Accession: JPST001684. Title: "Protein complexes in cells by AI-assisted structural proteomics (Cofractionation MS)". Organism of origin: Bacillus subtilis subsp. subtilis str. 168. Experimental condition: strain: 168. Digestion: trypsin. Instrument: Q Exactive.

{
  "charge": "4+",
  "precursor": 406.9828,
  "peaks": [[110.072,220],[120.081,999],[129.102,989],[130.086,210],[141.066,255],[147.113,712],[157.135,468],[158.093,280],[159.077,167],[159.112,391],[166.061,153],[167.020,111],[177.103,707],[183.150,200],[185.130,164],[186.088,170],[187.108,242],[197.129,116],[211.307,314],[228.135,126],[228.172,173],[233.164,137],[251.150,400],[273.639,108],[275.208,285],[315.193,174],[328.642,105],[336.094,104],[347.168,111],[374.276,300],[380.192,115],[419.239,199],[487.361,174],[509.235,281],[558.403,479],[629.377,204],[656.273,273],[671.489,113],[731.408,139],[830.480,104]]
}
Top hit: IHEEM(ox)INALAIVKK (0.99)
Mods: oxidation on M5 | Molecular formula: C72H125N19O21S | Theoretical neutral mass: 1623.9018 Da | Share of listed intensity explained: 42% | Bond coverage: 10 of 13 | Protein match: Aspartate ammonia-lyase (ansB, P26899) | Organism: Bacillus subtilis | Order taken from the database: I1-H2, I6-A8
Labelled peaks: H immonium at 110.072, y1-H2O at 129.102, y1-NH3 at 130.086, y1 at 147.113, b2 at 251.150, y2 at 275.208, b5++ at 328.642, y3 at 374.276, b3 at 380.192, y4 at 487.361, b4 at 509.235, y5 at 558.403, b5 at 656.273, y6 at 671.489